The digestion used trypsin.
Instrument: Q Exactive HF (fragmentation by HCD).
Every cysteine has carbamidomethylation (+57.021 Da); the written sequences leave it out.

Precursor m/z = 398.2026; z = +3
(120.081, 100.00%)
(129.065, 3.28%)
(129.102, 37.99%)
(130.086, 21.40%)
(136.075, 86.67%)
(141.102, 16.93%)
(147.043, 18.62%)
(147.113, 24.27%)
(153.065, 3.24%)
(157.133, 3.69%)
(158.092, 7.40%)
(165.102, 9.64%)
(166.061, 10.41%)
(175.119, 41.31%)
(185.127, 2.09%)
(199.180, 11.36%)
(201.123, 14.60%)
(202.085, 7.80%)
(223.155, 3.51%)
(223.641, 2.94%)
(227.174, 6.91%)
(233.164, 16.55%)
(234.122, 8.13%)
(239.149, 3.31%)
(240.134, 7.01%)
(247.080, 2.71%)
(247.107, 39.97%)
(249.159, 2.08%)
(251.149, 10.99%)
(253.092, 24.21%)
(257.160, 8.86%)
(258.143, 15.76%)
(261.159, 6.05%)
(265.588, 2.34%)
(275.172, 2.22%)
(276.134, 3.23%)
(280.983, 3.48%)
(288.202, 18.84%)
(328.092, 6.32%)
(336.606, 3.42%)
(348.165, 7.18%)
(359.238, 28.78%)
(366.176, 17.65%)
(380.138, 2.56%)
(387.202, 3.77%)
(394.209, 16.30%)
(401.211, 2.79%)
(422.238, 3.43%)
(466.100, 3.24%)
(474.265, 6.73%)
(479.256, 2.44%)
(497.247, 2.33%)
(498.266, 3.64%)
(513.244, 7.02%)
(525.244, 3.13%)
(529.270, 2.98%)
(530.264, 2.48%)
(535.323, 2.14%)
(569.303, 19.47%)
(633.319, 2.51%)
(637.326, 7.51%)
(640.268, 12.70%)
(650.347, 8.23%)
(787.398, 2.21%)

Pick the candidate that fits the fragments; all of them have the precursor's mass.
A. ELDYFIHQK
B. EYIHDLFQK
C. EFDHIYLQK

B, which is EYIHDLFQK.

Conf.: high
Marked peaks: y1 147.113; y2 275.172; y3 422.238; y4 535.323; y5 650.347; y6 787.398; y6 2+ 394.209; y1-H2O 129.102; y1-NH3 130.086; y2-H2O 257.160; y2-NH3 258.143; y5-NH3 633.319; b4-H2O 525.244; b5-H2O 640.268; internal IHD 366.176; internal HDLF 513.244; F immonium 120.081; Y immonium 136.075